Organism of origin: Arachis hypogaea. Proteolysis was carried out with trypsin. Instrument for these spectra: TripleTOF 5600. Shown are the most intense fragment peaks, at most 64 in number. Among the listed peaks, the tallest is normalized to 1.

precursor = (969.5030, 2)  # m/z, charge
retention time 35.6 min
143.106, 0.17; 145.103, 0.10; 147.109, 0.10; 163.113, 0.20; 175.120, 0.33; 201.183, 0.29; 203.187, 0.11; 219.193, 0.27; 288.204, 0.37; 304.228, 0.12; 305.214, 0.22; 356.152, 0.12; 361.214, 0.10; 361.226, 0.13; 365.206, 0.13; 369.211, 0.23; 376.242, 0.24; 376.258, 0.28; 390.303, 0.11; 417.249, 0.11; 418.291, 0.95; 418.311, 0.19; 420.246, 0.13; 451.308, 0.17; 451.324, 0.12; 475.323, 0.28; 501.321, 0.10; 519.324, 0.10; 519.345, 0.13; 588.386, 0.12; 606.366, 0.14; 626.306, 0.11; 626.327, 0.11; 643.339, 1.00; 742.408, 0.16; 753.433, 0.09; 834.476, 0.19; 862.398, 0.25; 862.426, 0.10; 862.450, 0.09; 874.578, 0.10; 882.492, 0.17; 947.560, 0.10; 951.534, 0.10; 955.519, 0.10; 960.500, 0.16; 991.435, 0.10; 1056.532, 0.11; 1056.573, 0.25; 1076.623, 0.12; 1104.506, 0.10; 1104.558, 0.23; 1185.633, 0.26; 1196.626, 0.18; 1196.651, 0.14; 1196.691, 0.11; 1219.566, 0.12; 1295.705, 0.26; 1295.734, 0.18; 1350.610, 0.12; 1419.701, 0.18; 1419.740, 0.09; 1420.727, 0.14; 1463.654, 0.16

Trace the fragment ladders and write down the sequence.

The precursor ion (m/z 969.5030, charge 2+) has a neutral mass of 1936.991 Da.

Here is the y series, read from the C-terminus and starting from water plus a proton (19.018):
y1 175.120: +156.102 = R
y2 288.204: +113.084 = L/I
y3 417.249: +129.045 = E
y5 643.339: +226.090 = a gap (could be E + P, in either order)
y6 742.408: +99.069 = V
y8 955.519: +213.111 = a gap (could be G + R, or N + V, in either order)
y9 1056.573: +101.054 = T
y10 1185.633: +129.060 = E
From the last y ion to the intact peptide (MH+): 752.37 = a stretch of undetermined residues

b ions, from the N-terminus, starting at a proton (1.007):
b1 418.291: +417.284 = L/I with the terminal +304.21
b2 519.345: +101.054 = T
b3 606.366: +87.021 = S
b4 753.433: +147.067 = F
b5 882.492: +129.059 = E
b? 1196.651: +314.159 = a stretch of undetermined residues
b? 1295.705: +99.054 = V

These steps get as far as [iTRAQ8plex]-LTSFET[gap 213.111]V[gap 226.090]ELR, leaving the gaps open. L = Leu or Ile.

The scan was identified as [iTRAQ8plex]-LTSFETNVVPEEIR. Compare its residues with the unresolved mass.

The gap of 213.111 is NV, calculated 213.111.
The gap of 226.090 is PE, calculated 226.095.
Its calculated mass is 1937.041 Da, and the precursor gives 1936.991.

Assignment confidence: 0.99
Fragment assignments: 643.339 (y5), 418.291 (b1), 288.204 (y2), 175.120 (y1), 1295.705 (b9), 1185.633 (y10), 1056.573 (y9), 305.214 (intact tag), 1419.701 (y12), 882.492 (b5), 960.500 (precursor-H2O^2), 742.408 (y6), 606.366 (b3), 1420.727 (y12 isotope), 1196.651 (b8), 519.345 (b2), 588.386 (b3-H2O), 390.303 (a1), 417.249 (y3), 626.306 (y5-NH3), 955.519 (y8), 501.321 (b2-H2O), 753.433 (b4)